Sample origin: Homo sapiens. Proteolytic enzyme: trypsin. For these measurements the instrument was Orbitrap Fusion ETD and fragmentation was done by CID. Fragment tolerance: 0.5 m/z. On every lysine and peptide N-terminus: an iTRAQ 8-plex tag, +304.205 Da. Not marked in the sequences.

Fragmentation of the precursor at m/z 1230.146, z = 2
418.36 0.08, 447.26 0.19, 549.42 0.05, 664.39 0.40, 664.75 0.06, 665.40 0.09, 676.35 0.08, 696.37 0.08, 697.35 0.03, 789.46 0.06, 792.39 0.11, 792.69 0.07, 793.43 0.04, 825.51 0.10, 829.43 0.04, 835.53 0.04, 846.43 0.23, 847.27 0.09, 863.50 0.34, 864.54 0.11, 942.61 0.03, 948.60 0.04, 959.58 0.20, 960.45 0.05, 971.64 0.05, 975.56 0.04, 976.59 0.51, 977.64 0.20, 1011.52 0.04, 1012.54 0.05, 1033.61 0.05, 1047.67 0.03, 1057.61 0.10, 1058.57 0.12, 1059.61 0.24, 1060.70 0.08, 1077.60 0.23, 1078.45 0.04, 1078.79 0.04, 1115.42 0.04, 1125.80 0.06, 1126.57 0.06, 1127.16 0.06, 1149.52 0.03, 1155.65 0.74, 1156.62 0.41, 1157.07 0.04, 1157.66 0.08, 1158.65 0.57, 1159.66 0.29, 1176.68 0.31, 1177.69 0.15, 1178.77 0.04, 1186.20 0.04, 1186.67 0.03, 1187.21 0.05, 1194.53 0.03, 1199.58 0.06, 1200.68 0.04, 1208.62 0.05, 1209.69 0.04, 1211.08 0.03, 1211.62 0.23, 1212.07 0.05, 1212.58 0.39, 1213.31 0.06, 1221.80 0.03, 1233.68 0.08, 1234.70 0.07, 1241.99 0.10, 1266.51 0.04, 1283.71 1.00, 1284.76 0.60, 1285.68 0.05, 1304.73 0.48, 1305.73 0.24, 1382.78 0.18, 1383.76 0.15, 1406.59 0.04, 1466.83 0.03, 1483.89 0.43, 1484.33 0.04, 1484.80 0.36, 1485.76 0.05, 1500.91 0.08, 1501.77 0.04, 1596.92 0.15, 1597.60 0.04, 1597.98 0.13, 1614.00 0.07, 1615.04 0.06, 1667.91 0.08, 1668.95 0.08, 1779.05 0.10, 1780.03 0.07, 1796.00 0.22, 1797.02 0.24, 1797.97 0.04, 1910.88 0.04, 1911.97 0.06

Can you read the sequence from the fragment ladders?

Precursor (2+) at m/z 1230.146: neutral mass 2458.277 Da.

Start at 19.018 (water plus a proton) and follow the y series from the C-terminus:
y(n) 447.26: +428.24 = an unread stretch
y(n) 676.35: +229.09 = a gap that may be D + N, or Q + T (this step gives no order)
y(n) 789.46: +113.11 = L/I
y(n) 1058.57: +269.11 = a gap that may be L/I + R (this step gives no order)
y(n) 1155.65: +97.08 = P
y(n) 1283.71: +128.06 = a gap that may be Q, or A + G (this step gives no order)
y(n) 1382.78: +99.07 = V
y(n) 1483.89: +101.11 = T
y(n) 1596.92: +113.03 = L/I
y(n) 1667.91: +70.99 = A
y(n) 1796.00: +128.09 = Q
From the last y ion to the intact peptide (MH+): 663.28 = an unread stretch

The b-ion series, read from the N-terminus, with a start of 1.007 (one proton):
b1 418.36: +417.35 = L/I with the terminal +304.21
b2 549.42: +131.06 = M
b3 664.39: +114.97 = D
b4 792.39: +128.00 = Q
b5 863.50: +71.11 = A
b6 976.59: +113.09 = L/I
b7 1077.60: +101.01 = T
b8 1176.68: +99.08 = V
b9 1233.68: +57.00 = G
b10 1304.73: +71.05 = A
b12 1500.91: +196.18 = a gap that may be P + V (this step gives no order)
b13 1614.00: +113.09 = L/I

Joining the ladders at b 1500.91 and y 1058.57: 99.19 = V
Joining the ladders at b 1614.00 and y 789.46: 56.83 = G

The steps fix LMDQALTVGAPVLGL[gap 229.09][gap 428.24], where a mass stands for residues that they leave open. L = Leu or Ile.

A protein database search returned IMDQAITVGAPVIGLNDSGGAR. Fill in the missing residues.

229.09: ND, 229.070 by calculation
428.24: SGGAR, 428.213 by calculation
Calculated mass 2458.316 Da; observed 2458.277 Da.

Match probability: 90%
Assignments:
ion	m/z
y14	1283.71
y12	1155.65
y14 isotope	1284.76
b8-H2O	1158.65
b6	976.59
b10	1304.73
y16	1483.89
y12 isotope	1156.62
b3	664.39
b5	863.50
b8	1176.68
y19 isotope	1797.02
b10 isotope	1305.73
b7-H2O	1059.61
y9 or b5-NH3	846.43
b7	1077.60
y19	1796.00
b6 isotope	977.64
b6-NH3 or y10	959.58
y5	447.26
y15	1382.78
y17	1596.92
b8 isotope	1177.69
y11	1058.57
b5 isotope	864.54
b4	792.39
y19-NH3	1779.05
y18-H2O(2+)	825.51
b12	1500.91
b9	1233.68
y18 isotope	1668.95
b1	418.36
y7	676.35
y18	1667.91
b9 isotope	1234.70
y19-NH3 isotope	1780.03
b13	1614.00
y8	789.46
b13 isotope	1615.04
y13-H2O	1208.62
b2	549.42
a6	948.60
b12 isotope	1501.77
y9-NH3	829.43
b7 isotope	1078.45
a5	835.53
y16-NH3	1466.83